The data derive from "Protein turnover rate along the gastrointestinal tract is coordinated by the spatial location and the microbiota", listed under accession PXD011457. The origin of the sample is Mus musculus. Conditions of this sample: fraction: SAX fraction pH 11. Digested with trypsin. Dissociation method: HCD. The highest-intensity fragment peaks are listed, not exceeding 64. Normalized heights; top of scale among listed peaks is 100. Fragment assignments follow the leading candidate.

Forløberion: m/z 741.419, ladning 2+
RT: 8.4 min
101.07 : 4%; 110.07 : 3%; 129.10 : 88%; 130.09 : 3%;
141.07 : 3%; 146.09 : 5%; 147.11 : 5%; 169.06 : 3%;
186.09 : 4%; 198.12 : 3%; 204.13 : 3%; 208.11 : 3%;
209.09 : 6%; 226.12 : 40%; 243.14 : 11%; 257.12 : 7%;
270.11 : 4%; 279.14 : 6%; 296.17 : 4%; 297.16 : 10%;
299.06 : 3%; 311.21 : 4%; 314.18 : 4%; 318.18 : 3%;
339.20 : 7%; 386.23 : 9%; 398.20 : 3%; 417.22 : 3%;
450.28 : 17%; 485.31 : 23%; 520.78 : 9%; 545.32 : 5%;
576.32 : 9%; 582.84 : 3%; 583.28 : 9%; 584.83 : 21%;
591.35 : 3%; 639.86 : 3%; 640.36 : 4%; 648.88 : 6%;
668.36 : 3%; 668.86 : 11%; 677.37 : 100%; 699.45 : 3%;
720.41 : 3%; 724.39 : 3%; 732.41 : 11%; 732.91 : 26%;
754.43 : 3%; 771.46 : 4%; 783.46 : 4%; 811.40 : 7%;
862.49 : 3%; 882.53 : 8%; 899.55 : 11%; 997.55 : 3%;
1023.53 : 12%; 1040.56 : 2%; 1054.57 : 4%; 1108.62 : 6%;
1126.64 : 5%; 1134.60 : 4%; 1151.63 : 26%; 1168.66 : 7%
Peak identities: [(129.10, "y1-H2O"), (130.09, "y1-NH3"), (147.11, "y1"), (169.06, "b2-NH3"), (186.09, "b2"), (204.13, "y2"), (270.11, "int PGD"), (296.17, "b3-H2O"), (297.16, "b3-NH3"), (314.18, "b3"), (318.18, "y3"), (398.20, "int KPGD"), (450.28, "y8++"), (545.32, "y5"), (576.32, "y11-NH3++"), (582.84, "b11++"), (583.28, "b6"), (584.83, "y11++"), (639.86, "b12++"), (640.36, "y12-NH3++"), (648.88, "y12++"), (668.36, "b13++"), (732.41, "precursor-H2O++"), (732.91, "precursor-NH3++"), (783.46, "y7-NH3"), (882.53, "y8-NH3"), (899.55, "y8"), (997.55, "y9-NH3"), (1054.57, "y10-NH3"), (1151.63, "y11-NH3"), (1168.66, "y11")]
Best candidate: ANKPGDVVRARNGK, 99%
Formula: C61H108N24O19 | Calculated monoisotopic mass: 1480.8223 Da | Cleavages seen: 7 of 13 | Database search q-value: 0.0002 | Taxon: Mus musculus